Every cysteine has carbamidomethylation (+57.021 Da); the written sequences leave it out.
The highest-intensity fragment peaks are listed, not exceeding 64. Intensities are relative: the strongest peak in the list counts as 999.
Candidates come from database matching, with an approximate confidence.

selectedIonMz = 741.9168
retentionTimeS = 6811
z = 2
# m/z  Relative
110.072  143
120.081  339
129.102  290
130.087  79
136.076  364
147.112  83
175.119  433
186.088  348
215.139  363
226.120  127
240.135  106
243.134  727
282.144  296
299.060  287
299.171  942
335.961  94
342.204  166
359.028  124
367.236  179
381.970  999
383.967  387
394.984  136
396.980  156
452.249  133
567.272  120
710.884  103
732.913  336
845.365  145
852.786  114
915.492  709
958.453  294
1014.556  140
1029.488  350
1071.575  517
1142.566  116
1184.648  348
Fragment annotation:
y1 175.119
b2 186.088
b3-NH3 282.144
b3 299.171
b5-NH3 452.249
p-H2O^2 732.913
y8 915.492
y9 1014.556
y10 1071.575
Candidate peptides:
  QGLIGVGLINVEDR (fairly high)
Chemical formula: C64H111N19O21
Mass error: -0.8 ppm
Cleavages seen: 6 of 13
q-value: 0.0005
Source protein: Protein strawberry notch homolog 1 (SBNO1, A3KN83)
Residues: 1077-1090
Species: Homo sapiens
Order taken from the database: Q1-G2, G7-D13

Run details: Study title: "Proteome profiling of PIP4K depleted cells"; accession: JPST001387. The sample was sourced from Homo sapiens. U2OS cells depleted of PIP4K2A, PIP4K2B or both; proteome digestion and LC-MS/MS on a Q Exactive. Recorded for this sample: strain: U2OS; material: cells. enzyme=trypsin. MS/MS acquired on Q Exactive.